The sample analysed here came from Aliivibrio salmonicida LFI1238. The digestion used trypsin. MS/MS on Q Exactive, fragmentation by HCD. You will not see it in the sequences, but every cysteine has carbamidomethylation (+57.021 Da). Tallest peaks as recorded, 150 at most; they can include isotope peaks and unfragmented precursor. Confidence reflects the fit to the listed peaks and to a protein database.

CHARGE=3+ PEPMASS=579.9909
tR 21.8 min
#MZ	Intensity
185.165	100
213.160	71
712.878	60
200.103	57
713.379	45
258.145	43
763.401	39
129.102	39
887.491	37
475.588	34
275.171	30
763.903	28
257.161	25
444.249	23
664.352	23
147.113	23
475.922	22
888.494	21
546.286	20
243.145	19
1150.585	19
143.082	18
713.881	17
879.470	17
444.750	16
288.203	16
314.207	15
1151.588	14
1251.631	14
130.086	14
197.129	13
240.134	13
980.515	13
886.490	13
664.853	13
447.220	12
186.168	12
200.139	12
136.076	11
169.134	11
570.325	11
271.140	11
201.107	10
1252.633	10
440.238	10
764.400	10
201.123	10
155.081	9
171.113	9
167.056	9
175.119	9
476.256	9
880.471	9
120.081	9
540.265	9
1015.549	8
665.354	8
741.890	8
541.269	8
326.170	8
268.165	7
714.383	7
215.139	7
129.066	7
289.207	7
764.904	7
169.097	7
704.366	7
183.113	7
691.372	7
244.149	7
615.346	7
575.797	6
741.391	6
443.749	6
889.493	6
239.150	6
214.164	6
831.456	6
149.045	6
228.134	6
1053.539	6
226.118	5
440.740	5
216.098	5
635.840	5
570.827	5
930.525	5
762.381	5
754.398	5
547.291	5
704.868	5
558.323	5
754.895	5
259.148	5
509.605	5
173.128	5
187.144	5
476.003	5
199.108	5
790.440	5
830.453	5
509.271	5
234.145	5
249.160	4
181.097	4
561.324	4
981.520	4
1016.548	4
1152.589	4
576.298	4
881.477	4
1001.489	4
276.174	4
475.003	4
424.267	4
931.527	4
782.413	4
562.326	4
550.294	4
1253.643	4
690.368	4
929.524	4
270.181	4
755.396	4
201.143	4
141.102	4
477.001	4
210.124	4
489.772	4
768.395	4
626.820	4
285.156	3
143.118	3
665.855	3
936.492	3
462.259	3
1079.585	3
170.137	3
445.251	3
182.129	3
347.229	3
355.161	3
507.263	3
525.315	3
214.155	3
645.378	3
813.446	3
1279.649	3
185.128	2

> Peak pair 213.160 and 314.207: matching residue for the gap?
The difference is 101.047, which corresponds to threonine (T), residue mass 101.048.

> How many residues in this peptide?
17 residues long.

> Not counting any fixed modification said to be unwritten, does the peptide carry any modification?
Modifications to report: none.

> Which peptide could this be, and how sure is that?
{"LVTPGIRPVGSDVGDQK": "99%"}

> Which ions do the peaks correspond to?
147.113 [y1], 275.171 [y2], 447.220 [y4], 546.286 [y5], 1001.489 [y10], 635.840 [y12 2+], 664.352 [y13 2+], 712.878 [y14 2+], 475.588 [y14 3+], 763.401 [y15 2+], 509.271 [y15 3+], 213.160 [b2], 314.207 [b3], 129.102 [y1-H2O], 130.086 [y1-NH3], 257.161 [y2-H2O], 258.145 [y2-NH3], 704.366 [y14-NH3 2+], 754.398 [y15-H2O 2+], 185.165 [a2], 268.165 [internal-PGI], 424.267 [internal-PGIR], 186.168 [a2 M+1], 214.164 [b2 M+1], 259.148 [y2-NH3 M+1], 276.174 [y2 M+1], 475.922 [y14 3+ M+1], 476.256 [y14 3+ M+2], 509.605 [y15 3+ M+1], 547.291 [y5 M+1], 664.853 [y13 2+ M+1], 665.354 [y13 2+ M+2], 665.855 [y13 2+ M+3], 704.868 [y14-NH3 2+ M+1], 713.379 [y14 2+ M+1], 713.881 [y14 2+ M+2], 714.383 [y14 2+ M+3], 754.895 [y15-H2O 2+ M+1], 755.396 [y15-H2O 2+ M+2], 763.903 [y15 2+ M+1], 764.400 [y15 2+ M+2], 764.904 [y15 2+ M+3]